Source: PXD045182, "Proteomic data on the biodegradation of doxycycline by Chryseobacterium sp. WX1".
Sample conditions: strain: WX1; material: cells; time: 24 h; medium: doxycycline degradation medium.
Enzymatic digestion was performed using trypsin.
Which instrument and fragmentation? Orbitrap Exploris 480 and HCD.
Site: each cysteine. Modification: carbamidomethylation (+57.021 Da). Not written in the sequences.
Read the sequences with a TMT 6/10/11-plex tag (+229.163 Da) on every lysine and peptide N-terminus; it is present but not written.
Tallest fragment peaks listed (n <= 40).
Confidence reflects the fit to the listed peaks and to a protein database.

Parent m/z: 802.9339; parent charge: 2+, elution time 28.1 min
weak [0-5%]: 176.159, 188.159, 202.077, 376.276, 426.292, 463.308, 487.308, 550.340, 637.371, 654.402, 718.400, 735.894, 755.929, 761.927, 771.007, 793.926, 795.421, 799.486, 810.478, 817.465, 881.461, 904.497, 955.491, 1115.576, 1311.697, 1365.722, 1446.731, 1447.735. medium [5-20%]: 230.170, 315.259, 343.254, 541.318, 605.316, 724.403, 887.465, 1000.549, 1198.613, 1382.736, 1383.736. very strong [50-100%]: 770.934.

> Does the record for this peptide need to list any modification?
Yes - oxidation on M2.

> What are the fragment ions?
- 376.276: y1 +K
- 463.308: y2 +S
- 550.340: y3 +S
- 637.371: y4 +S
- 724.403: y5 +S
- 887.465: y6 +Y
- 1000.549: y7 +I
- 1115.576: y8 +D
- 343.254: b1 +L
- 605.316: b3 +M(ox)D
- 718.400: b4 +I
- 881.461: b5 +Y
- 1198.613: y9-64
- 426.292: b2-64
- 541.318: b3-64
- 654.402: b4-64
- 817.465: b5-64
- 904.497: b6-64
- 315.259: a1
- 770.934: p-64^2
- 793.926: p-18^2
- 230.170: tag ion

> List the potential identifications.
LM(ox)DIYSSSSK [near certain, 99%]

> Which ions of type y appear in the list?
y1, y2, y3, y4, y5, y6, y7 and y8.

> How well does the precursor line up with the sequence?
The calculated m/z comes out at 802.9339, for an error of 0.0 ppm.